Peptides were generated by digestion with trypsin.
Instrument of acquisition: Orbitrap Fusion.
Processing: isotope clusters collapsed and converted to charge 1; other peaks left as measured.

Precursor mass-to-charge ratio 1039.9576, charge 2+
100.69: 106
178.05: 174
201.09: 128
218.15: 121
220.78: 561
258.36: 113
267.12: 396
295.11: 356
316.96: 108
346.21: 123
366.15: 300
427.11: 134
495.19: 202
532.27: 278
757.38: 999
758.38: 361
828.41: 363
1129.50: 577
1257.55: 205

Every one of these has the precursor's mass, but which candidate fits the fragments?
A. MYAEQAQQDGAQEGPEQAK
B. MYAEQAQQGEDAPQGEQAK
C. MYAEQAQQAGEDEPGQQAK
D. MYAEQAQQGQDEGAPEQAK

Choice B (MYAEQAQQGEDAPQGEQAK). Count of matched b and y ions: 8 for A, 10 for B, 8 for C and 7 for D.

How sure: very strong
Annotation:
| m/z | ion |
|---|---|
| 201.09 | int(AE) |
| 218.15 | y2 |
| 267.12 | a2 |
| 295.11 | b2 |
| 346.21 | y3 |
| 366.15 | b3 |
| 495.19 | b4 |
| 532.27 | y5 |
| 757.38 | y7 |
| 828.41 | y8 |
| 1129.50 | y11 |
| 1257.55 | y12 |